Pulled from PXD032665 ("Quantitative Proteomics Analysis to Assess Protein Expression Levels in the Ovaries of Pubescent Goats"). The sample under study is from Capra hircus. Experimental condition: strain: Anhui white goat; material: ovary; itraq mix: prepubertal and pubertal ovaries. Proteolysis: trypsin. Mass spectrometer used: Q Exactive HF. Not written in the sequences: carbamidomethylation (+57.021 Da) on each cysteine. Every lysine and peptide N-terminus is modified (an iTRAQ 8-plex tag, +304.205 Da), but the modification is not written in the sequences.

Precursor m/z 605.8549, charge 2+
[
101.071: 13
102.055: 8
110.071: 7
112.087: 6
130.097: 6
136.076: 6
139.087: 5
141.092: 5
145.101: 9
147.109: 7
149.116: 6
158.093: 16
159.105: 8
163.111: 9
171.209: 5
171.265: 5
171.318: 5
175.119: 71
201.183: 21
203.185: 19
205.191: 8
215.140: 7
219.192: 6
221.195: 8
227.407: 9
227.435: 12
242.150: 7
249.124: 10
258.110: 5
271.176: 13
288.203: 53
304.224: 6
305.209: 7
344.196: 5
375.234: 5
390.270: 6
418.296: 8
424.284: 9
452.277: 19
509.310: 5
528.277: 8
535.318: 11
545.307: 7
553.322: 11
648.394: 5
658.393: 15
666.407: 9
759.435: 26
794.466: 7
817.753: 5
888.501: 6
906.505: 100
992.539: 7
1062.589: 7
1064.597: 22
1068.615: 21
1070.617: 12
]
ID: FTLQELR
Estimated confidence: almost certain
Elemental formula: C48[13C]7H91N14[15N]O15
Theoretical neutral mass: 1209.7024 Da
Matched intensity: 59%
Bonds covered: 6 of 6
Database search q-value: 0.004
Observed mass: 1209.695 Da
Annotated peaks: b5-NH3 (906.505), y1 (175.119), y2 (288.203), y6 (759.435), b1 (452.277), y1-NH3 (158.093), y5 (658.393), y2-NH3 (271.176), immonium Q (101.071), b2 (553.322), b2-H2O (535.318), b3 (666.407), a1 (424.284), immonium E (102.055), y4-NH3 (528.277), b4 (794.466), LQ internal (242.150), TL internal (215.140), y4 (545.307), immonium R-NH3 (112.087), QE internal (258.110), b3-H2O (648.394)